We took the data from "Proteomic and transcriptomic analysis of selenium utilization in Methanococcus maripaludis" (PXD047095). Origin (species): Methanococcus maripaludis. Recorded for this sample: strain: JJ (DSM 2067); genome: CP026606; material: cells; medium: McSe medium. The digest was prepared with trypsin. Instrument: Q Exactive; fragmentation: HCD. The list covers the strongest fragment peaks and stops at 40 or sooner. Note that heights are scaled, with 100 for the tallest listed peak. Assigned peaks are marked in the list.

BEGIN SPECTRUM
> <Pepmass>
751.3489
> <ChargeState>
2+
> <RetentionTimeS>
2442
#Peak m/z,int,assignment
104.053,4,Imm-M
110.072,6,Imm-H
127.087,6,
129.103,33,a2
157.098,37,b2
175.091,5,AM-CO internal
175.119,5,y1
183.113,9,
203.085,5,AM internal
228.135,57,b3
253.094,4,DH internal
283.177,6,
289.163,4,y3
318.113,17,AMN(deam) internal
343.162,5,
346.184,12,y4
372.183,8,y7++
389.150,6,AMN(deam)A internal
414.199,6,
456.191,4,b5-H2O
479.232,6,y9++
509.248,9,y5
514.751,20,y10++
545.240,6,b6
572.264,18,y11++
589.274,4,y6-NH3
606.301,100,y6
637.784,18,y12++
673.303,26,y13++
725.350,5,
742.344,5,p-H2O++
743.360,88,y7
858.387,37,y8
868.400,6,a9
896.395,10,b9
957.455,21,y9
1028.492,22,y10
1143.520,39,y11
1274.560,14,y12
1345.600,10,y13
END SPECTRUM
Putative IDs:
* GVAMN(deam)AVDHPYGGGR - very high
Chemical formula: C63H96N20O21S
Protein's organism: Methanococcus maripaludis
Residues whose order the peaks leave open: G1-V2